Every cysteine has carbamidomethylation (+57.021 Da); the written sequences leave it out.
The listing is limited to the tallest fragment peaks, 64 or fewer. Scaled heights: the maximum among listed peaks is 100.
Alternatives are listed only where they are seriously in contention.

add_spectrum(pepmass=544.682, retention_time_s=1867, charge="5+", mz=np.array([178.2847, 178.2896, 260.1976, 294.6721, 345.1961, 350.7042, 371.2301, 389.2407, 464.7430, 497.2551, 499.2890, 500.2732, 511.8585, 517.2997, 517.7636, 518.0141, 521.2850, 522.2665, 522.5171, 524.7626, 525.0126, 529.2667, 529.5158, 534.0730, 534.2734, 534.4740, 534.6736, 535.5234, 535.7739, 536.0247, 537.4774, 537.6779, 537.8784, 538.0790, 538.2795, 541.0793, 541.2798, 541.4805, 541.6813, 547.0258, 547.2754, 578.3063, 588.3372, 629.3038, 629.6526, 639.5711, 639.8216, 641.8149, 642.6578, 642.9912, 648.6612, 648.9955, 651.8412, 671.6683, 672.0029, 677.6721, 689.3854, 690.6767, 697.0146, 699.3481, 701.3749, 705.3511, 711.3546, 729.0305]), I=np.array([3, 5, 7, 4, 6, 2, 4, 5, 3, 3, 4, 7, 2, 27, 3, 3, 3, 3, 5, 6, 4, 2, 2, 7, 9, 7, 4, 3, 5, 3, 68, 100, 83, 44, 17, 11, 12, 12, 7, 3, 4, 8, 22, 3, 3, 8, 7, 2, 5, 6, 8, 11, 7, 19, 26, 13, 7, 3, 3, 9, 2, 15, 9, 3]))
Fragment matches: 260.1976 = y2; 389.2407 = y3; 517.2997 = y4; 588.3372 = y5; 294.6721 = y5^2; 689.3854 = y6; 345.1961 = y6^2; 517.7636 = y11^2; 522.2665 = y15^3; 464.7430 = b8^2; 521.2850 = b9^2; 578.3063 = b10^2; 651.8412 = b11^2; 701.3749 = b12^2; 629.6526 = b17^3; 648.6612 = b18^3; 677.6721 = b19^3; 711.3546 = b20^3; 371.2301 = y3-18; 499.2890 = y4-18; 500.2732 = y4-17; 541.0793 = precursor-18^5; 541.2798 = precursor-17^5; 541.4805 = precursor-17^5 isotope; 541.6813 = precursor-17^5 2nd isotope; 648.9955 = b18^3 isotope
Proposed peptide: KHNLPHNSLNFVFHGGSGSTAQEIK
Confidence: 99%
Share of listed intensity explained: 29% | Bonds covered: 13 of 24 | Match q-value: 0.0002 | From protein: Fructose-bisphosphate aldolase class 2 (fbaA, P0AB72) | Residues: 252-276 | Organism: Escherichia coli | Measured neutral mass: 2718.374 Da | Residues whose order the peaks leave open: K1-S8, F13-H14, G15-S17, I24-K25

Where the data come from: The material is from Escherichia coli. Sample conditions: fraction: peptide SEC fraction 8. The proteins underwent trypsin digestion. Acquisition: HCD on Orbitrap Fusion Lumos.